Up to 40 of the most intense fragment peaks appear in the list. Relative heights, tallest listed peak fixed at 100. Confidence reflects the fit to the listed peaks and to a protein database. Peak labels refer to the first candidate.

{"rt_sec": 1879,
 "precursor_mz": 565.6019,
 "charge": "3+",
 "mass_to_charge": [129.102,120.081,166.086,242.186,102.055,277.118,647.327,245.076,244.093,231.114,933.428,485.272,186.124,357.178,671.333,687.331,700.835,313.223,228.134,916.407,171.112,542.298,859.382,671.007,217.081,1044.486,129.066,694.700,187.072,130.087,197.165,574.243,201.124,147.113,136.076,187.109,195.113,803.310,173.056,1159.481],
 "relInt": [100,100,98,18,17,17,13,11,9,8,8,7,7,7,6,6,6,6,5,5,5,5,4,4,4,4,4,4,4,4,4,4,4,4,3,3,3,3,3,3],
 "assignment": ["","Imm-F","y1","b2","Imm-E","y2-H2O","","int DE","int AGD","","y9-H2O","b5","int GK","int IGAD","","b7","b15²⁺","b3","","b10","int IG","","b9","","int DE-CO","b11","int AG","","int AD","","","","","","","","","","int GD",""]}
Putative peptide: LKAGDSDGDGKIGADEF
Reliability: confident, 99%
Chemical formula: C71H111N19O29
Calculated monoisotopic mass: 1693.7795 Da
Error: +2.6 ppm
Matched intensity: 66%
Source protein: Parvalbumin (D2KQG1)
Residues: 87-103
Observed mass: 1693.784 Da

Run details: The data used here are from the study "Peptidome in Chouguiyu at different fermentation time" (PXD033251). Source species: Siniperca chuatsi. Sample details: material: fermented fish (Chouguiyu); treatment: spontaneous fermentation; time: 8 days fermentation; extract: peptide extract (0.01 M HCl, ethanol deproteinised). Sample preparation did not include digestion with a protease. Setup: Q Exactive HF, HCD.